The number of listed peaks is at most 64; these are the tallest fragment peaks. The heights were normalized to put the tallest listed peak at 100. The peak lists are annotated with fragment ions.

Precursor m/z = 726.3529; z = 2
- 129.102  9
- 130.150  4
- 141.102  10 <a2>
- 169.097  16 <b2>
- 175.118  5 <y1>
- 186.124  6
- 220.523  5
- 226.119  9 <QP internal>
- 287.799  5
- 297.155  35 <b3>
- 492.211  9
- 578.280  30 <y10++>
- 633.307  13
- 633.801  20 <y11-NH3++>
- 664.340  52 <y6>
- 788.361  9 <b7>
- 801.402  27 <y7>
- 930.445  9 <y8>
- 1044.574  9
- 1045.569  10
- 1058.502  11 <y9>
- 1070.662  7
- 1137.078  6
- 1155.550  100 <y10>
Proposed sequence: PAQPQEHPFASSR (near certain, 99%)
Modified residues: none; Elemental formula: C63H94N20O20; Protein match: Protein transport protein Sec23B (SEC23B, Q15437); Neutral mass: 1450.691 Da; Residues whose order the peaks leave open: P1-A2, P8-S12

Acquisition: The sample material stems from Homo sapiens. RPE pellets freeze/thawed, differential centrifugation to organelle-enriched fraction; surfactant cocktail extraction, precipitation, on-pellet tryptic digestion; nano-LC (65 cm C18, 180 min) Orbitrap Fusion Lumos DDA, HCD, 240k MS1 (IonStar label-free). Recorded for this sample: material: retinal pigment epithelium, organelle-enriched fraction; clinical group: early AMD (Minnesota Grading System stage 2). The protein sample was treated with trypsin for digestion. Measurements were performed with Orbitrap Fusion Lumos as the instrument.